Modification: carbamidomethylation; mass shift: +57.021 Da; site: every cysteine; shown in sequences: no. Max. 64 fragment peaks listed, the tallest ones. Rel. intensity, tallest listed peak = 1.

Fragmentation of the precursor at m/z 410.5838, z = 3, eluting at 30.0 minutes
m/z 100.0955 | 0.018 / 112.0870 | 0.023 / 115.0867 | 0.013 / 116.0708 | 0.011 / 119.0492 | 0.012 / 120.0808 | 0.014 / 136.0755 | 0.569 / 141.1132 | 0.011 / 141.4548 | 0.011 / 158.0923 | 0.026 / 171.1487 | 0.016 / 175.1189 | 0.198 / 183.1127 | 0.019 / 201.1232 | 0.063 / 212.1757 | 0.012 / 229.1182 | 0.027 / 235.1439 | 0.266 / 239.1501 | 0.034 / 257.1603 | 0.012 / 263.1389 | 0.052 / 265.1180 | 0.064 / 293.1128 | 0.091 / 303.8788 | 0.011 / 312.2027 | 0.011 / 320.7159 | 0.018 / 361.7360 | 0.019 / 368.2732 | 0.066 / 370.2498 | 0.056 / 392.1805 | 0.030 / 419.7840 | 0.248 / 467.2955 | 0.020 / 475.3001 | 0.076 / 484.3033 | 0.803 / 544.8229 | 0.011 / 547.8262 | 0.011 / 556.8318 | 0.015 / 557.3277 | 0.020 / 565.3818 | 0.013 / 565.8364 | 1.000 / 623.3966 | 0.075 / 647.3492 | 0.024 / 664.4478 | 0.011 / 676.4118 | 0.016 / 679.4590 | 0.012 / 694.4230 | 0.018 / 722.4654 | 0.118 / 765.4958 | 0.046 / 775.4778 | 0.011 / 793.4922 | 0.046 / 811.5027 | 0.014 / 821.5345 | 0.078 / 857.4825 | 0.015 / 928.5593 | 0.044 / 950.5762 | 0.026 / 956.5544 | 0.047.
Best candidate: VYEVVRPLVR [0.99]
PTMs: none
Chemical formula: C57H96N16O14
Monoisotopic mass: 1228.7292 Da
Mass error: +0.3 ppm
Matched intensity: 89%
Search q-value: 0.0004
Precursor neutral mass: 1228.730 Da
Explained peaks: 565.84: y9(2+) | 484.30: y8(2+) | 136.08: Imm-Y | 235.14: a2 | 419.78: y7(2+) | 175.12: y1 | 722.47: y6-NH3 | 293.11: int YE | 821.53: y7-NH3 | 475.30: y8-H2O(2+) | 623.40: y5-NH3 | 265.12: int YE-CO | 201.12: int EV-CO | 370.25: y6(2+) | 263.14: b2 | 956.55: b8 | 928.56: a8 | 392.18: b3 | 229.12: int EV | 158.09: y1-NH3 | 950.58: y8-NH3 | 112.09: Imm-R-NH3 | 557.33: y9-NH3(2+) | 467.30: y4-NH3 | 361.74: y6-NH3(2+) | 320.72: y5(2+) | 556.83: y9-H2O(2+) | 257.16: y2-NH3 | 312.20: y5-NH3(2+)

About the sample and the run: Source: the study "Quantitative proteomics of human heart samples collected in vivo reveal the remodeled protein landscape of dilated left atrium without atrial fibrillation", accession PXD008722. The sample comes from Homo sapiens. Experimental condition: material: right atrium biopsy; clinical group: mitral valve regurgitation; fraction: 5. Proteins were cut into peptides with trypsin. Fragmentation was carried out by HCD, with Q Exactive as the instrument.